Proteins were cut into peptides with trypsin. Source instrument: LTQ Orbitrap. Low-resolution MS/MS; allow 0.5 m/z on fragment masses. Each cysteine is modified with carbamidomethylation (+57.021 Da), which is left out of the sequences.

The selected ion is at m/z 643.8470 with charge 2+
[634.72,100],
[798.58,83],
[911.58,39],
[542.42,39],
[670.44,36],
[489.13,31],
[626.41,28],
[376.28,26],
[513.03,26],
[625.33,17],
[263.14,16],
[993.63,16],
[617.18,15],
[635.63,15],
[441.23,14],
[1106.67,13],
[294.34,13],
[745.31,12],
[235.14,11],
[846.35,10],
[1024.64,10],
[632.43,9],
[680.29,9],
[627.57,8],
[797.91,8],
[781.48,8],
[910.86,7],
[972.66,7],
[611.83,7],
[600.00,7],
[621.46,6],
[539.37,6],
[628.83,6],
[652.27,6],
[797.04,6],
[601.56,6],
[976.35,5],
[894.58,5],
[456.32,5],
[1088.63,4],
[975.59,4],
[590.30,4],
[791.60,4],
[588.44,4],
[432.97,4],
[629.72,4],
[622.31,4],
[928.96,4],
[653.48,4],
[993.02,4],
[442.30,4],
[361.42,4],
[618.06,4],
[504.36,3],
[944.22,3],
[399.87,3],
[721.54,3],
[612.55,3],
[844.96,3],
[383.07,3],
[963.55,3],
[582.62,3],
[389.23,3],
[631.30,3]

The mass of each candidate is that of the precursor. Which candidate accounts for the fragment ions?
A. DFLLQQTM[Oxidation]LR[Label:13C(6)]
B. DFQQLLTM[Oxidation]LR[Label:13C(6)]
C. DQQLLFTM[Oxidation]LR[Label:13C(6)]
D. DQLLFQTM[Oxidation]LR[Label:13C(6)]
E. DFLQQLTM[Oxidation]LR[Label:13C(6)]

Selected: A, DFLLQQTM[Oxidation]LR[Label:13C(6)]. In terms of matched b and y ions, the counts are 18 for A, 11 for B, 7 for C, 9 for D and 15 for E.

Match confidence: 99%
Explained peaks: 634.72 precursor-H2O 2+, 798.58 y6, 911.58 y7, 542.42 y4, 670.44 y5, 489.13 b4, 376.28 b3, 513.03 y8 2+, 263.14 b2, 993.63 b8, 617.18 b5, 441.23 y3, 1106.67 b9, 294.34 y2, 745.31 b6, 235.14 a2, 846.35 b7, 1024.64 y8, 781.48 y6-NH3, 894.58 y7-NH3, 456.32 y7 2+, 1088.63 b9-H2O, 975.59 b8-H2O, 442.30 y3 isotope, 618.06 b5 isotope, 399.87 y6 2+